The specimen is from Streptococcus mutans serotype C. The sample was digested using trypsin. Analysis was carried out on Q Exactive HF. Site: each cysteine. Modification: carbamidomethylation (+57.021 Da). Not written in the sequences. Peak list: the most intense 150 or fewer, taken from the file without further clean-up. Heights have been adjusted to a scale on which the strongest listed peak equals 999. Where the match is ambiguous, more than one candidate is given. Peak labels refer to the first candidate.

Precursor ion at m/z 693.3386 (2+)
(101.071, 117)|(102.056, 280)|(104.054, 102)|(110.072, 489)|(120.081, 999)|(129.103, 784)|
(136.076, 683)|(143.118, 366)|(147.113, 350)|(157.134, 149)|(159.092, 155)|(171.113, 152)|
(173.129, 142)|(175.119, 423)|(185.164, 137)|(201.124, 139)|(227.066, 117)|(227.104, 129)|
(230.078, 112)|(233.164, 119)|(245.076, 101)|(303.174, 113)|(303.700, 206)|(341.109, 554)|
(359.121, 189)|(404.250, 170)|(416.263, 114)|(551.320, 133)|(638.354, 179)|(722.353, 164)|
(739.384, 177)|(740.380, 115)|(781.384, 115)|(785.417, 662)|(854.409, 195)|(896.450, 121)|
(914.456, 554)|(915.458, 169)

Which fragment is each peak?
102.06 → a1
120.08 → immonium F
129.10 → y1-18
143.12 → int. GL-28
147.11 → y1
171.11 → int. GL
227.07 → b2-18
230.08 → int. DN
245.08 → b2
341.11 → b3-18
359.12 → b3
404.25 → y4
551.32 → y5
638.35 → y6
785.42 → y7
896.45 → y8-18
914.46 → y8
915.46 → y8 M+1

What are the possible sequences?
EDNLEFSFSGLK
Match probability: 0.90